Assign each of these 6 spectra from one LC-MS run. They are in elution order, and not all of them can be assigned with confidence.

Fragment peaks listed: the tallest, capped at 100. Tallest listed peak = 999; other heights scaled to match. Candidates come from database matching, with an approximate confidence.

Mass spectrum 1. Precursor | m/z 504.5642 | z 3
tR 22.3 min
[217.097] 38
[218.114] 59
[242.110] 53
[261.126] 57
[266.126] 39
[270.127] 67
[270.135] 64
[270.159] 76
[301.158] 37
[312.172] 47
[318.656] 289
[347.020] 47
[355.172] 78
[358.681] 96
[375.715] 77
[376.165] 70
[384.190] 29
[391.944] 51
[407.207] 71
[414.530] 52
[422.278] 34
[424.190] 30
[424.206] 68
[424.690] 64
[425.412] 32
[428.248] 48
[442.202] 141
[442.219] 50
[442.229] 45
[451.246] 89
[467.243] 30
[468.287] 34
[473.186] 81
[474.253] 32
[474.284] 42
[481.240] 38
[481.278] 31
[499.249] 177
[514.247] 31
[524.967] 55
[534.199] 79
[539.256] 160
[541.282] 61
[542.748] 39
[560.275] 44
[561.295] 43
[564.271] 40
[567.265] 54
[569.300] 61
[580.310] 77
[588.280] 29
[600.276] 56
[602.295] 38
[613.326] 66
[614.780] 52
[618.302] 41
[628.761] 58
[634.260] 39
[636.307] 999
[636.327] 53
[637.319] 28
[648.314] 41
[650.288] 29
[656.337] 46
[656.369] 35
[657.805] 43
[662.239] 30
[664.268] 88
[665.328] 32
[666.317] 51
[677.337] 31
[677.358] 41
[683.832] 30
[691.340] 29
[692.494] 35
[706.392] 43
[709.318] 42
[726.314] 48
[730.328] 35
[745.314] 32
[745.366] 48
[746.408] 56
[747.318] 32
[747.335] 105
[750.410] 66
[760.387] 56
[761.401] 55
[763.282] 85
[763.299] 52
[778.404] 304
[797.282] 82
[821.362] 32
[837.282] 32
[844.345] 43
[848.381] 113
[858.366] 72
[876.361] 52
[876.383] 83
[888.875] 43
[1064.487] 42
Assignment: TPKDS[+79.9663]PGIPPSAGAH, 90%
Modifications: phosphorylation on S5
Source protein: Ribosomal protein S6 kinase alpha-1 (RPS6KA1, Q15418)
Location: 359-373
Ions assigned: 261.126 y6-H2O^2, 266.126 y3-H2O, 270.135 y6^2, 318.656 y7^2, 355.172 y4, 424.190 y5-H2O, 442.202 y5, 442.229 b4, 481.240 int PPSAGA, 539.256 y6, 614.780 b12^2, 618.302 y7-H2O, 636.307 y7, 665.328 b7-H3PO4, 763.299 b7, 778.404 b8-H3PO4, 858.366 b8-H2O, 876.383 b8

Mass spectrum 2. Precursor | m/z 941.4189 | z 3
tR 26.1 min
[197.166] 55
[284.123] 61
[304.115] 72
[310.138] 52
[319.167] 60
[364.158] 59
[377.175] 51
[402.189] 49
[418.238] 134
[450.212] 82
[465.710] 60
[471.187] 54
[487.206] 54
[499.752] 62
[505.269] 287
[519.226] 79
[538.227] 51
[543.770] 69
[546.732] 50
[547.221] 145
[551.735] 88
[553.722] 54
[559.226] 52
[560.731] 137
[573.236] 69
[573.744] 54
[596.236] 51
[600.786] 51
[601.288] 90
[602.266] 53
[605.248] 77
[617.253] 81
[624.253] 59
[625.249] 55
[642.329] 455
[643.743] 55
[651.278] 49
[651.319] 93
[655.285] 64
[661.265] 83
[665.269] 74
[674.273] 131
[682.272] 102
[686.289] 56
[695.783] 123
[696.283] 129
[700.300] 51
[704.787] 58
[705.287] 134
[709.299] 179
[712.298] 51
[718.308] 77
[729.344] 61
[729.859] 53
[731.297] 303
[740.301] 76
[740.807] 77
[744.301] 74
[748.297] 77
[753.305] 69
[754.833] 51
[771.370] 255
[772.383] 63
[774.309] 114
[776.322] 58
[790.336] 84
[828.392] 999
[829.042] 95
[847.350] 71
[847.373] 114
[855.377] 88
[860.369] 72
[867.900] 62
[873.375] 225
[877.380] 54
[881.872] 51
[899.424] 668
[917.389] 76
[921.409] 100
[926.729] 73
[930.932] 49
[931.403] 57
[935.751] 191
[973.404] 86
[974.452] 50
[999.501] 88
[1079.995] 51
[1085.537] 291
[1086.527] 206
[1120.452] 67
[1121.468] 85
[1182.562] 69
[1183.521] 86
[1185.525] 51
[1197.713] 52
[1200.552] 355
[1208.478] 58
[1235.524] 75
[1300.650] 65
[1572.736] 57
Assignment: TS[-18.0106]PADHGGSVGSESGGSAVDSVAGEHSVSGR, 25%; T[-18.0106]SPADHGGSVGSESGGSAVDSVAGEHSVSGR, 10%
These differ only in where the modification sits.
Ions assigned (top candidate): 284.123 int PAD, 319.167 y3, 418.238 y4, 450.212 y9^2, 465.710 b11-H2O^2, 499.752 y10^2, 505.269 y5, 573.236 b6-H2O, 573.744 b13-H2O^2, 600.786 y12^2, 617.253 b14-H2O^2, 642.329 y6, 674.273 b16-H2O^2, 705.287 b8, 729.344 y15^2, 753.305 b18-H2O^2, 771.370 y7, 774.309 b9-H2O, 828.392 y8, 860.369 b20-H2O^2, 873.375 b10-H2O, 899.424 y9, 935.751 precursor-NH3^3, 1085.537 y11, 1183.521 y12-NH3, 1200.552 y12

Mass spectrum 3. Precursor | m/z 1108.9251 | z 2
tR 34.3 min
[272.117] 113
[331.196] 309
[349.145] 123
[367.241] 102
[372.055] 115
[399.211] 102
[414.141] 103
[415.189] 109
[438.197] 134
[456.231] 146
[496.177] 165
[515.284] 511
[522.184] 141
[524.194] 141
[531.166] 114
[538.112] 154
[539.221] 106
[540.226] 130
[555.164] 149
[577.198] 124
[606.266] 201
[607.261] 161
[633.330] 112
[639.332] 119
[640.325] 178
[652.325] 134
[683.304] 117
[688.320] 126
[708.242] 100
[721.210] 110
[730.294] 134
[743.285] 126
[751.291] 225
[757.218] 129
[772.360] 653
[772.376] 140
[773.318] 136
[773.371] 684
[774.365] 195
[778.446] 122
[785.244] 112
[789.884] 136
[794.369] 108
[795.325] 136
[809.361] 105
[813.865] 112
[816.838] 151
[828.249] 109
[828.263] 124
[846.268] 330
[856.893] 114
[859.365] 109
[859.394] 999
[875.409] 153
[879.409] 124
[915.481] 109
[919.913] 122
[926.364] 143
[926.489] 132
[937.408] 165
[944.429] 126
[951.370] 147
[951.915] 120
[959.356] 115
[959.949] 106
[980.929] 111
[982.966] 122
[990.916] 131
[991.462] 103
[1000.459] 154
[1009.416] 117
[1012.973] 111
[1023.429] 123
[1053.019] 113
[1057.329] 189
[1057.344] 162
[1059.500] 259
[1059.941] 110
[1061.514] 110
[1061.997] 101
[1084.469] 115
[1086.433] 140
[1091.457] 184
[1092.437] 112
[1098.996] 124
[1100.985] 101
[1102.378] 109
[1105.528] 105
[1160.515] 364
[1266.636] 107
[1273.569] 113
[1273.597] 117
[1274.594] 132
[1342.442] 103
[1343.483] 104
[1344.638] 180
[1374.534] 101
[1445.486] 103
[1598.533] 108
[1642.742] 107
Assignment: S[+79.9663]DEGDSDSALDSVSPC[+57.0215]PSSPK, 55%; SDEGDSDS[+79.9663]ALDSVSPC[+57.0215]PSSPK, 15%; SDEGDS[+79.9663]DSALDSVSPC[+57.0215]PSSPK, 15%
These differ only in where the modification sits.
Source protein: Rho GTPase-activating protein 7 (DLC1, Q96QB1)
Location: 928-948
Ions assigned (top candidate): 331.196 y3, 515.284 y5, 772.360 y7, 846.268 b9-H3PO4, 859.394 y8, 959.356 b10-H3PO4, 1057.329 b10, 1059.941 precursor-H3PO4^2, 1160.515 y11, 1273.597 y12, 1274.594 y12+i, 1344.638 y13, 1445.486 b14

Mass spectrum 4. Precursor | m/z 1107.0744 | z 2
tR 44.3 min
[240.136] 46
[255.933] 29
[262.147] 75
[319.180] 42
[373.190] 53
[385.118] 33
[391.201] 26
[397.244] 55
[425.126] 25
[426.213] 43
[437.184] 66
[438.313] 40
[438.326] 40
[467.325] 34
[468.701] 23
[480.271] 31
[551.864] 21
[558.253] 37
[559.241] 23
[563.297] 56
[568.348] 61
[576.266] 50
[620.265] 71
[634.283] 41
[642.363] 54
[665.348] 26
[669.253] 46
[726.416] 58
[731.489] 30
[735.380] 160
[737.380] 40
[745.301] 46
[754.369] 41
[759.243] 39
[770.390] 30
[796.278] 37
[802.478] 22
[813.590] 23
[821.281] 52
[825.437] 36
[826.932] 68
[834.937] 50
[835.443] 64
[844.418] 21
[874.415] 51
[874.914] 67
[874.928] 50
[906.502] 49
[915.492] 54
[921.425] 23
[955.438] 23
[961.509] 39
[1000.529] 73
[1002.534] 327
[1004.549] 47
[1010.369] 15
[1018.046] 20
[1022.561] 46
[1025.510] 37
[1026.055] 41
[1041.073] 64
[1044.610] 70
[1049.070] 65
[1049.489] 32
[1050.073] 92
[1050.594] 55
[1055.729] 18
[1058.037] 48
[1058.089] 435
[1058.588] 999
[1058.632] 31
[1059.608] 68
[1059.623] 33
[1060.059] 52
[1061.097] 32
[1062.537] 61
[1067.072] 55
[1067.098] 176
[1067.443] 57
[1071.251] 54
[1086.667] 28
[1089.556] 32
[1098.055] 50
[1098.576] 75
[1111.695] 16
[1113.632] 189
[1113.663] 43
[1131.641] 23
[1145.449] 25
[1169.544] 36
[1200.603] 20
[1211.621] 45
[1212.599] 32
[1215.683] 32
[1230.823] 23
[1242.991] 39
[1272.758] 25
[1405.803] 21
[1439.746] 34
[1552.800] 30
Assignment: VRPLPPAAIES[+79.9663]PAVAAPAYSR, 90%
Modifications: phosphorylation on S11
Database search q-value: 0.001
Source protein: Heat shock protein beta-1 (HSPB1, P04792)
Location: 55-75
Ions assigned: 262.147 y2, 576.266 y11-H2O^2, 726.416 b15-H3PO4^2, 735.380 y7, 802.478 b8, 825.437 y17-H3PO4^2, 874.415 y17^2, 874.914 y17^2+i, 1002.534 y10, 1044.610 b10, 1058.089 precursor-H3PO4^2, 1058.588 precursor-H3PO4^2+i, 1098.055 precursor-H2O^2, 1098.576 precursor-NH3^2, 1113.632 b11-H3PO4, 1169.544 y11, 1200.603 y12-H3PO4, 1211.621 b11, 1552.800 y16-H3PO4

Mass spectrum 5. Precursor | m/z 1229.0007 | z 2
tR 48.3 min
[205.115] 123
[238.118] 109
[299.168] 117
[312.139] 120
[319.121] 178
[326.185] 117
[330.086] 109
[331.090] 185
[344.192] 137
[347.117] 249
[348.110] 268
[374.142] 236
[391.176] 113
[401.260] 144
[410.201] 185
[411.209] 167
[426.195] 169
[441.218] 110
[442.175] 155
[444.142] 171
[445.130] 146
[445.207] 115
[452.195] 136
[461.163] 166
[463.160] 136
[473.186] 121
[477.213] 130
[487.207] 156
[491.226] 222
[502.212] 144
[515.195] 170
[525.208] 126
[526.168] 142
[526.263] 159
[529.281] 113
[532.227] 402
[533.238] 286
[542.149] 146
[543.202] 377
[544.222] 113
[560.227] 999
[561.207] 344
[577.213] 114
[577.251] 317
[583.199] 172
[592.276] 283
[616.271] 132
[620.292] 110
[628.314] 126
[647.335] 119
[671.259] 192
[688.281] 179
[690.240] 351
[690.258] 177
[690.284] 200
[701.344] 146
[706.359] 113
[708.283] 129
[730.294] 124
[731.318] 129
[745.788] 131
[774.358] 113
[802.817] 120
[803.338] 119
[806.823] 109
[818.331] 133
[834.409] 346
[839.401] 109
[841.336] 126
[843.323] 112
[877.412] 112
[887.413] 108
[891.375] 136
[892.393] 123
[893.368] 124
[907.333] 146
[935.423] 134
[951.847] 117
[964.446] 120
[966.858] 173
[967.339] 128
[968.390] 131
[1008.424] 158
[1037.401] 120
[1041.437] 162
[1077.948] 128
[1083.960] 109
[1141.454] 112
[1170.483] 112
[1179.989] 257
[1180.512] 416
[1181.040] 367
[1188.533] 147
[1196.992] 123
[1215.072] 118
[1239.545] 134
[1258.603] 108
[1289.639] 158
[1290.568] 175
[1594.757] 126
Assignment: WC[+57.0215]NVQSTQDEFEELTM[+15.9949]S[+79.9663]QK via the M+1 peak, 95%
Modifications: carbamidomethylation on C2, oxidation on M16 and phosphorylation on S17
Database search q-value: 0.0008
Source protein: Deoxycytidine kinase (DCK, P27707)
Location: 58-76
Ions assigned: 319.121 a2, 344.192 y3-H3PO4, 347.117 b2, 442.175 y3, 444.142 b3-NH3, 445.207 int QSTQ, 461.163 b3, 491.226 y4-H3PO4, 525.208 y4-CH4SO, 543.202 b4-NH3, 560.227 b4, 592.276 y5-H3PO4, 620.292 y10-H3PO4^2, 671.259 b5-NH3, 688.281 b5, 690.258 y5, 803.338 y6, 834.409 y7-H3PO4, 841.336 y13^2, 1239.545 y10-H3PO4

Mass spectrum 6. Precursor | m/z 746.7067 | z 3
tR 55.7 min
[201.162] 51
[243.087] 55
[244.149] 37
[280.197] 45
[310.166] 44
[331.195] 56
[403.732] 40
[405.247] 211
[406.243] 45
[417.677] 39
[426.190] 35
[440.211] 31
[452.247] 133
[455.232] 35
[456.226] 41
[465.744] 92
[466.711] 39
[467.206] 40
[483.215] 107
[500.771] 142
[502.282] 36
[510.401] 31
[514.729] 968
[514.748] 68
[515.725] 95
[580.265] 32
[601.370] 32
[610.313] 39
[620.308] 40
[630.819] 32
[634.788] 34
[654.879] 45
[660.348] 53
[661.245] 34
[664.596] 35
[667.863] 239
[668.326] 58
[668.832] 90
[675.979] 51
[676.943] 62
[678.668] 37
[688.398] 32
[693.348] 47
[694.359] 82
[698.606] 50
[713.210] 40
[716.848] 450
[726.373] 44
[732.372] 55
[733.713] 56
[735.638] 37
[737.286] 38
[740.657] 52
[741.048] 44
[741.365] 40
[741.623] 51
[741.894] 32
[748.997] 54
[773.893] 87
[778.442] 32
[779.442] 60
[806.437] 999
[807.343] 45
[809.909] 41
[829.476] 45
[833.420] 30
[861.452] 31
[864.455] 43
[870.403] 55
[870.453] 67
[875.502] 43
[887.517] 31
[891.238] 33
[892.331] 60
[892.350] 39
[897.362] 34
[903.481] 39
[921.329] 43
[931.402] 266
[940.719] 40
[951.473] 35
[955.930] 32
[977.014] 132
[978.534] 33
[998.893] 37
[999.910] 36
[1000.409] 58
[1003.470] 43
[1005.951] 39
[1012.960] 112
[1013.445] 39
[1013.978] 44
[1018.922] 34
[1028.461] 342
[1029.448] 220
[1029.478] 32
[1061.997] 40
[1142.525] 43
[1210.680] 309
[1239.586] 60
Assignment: PGAEGAPLLPPPLPPPS[+79.9663]PPGSGR, 60%; PGAEGAPLLPPPLPPPSPPGS[+79.9663]GR, 30%
These differ only in where the modification sits.
Source protein: Golgi resident protein GCP60 (ACBD3, Q9H3P7)
Location: 27-49
Ions assigned (top candidate): 405.247 int LPPP, 417.677 y8^2, 455.232 y5-H2O, 456.226 y5-NH3, 465.744 y10-H3PO4^2, 483.215 b6, 514.729 y10^2, 580.265 b7, 667.863 y14-H3PO4^2, 668.326 y13^2, 668.832 y13^2+i, 693.348 b8, 716.848 y14^2, 737.286 y7, 741.048 precursor-NH3^3, 778.442 a9, 806.437 b9, 829.476 y17-H3PO4^2, 833.420 y9-H3PO4, 903.481 b10, 931.402 y9, 1028.461 y10, 1210.680 b13

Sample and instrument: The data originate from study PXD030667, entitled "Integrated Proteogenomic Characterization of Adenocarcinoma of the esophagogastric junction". The origin of the sample is Homo sapiens. Proteogenomic study of adenocarcinoma of the esophagogastric junction (AEG), profiling the proteome and phosphoproteome of tumor tissues and paired normal adjacent tissues from 103 untreated patients. Tumor versus normal differences and proteomic subtypes of tumors were examined. Tissue ground in liquid nitrogen, Triton X-100 lysis, TCA precipitation, trypsin digestion; IMAC phosphopeptide enrichment for phosphoproteome; nanoElute nanoLC on 25 cm C18 column, timsTOF Pro in PASEF mode. Proteins were subjected to digestion with trypsin.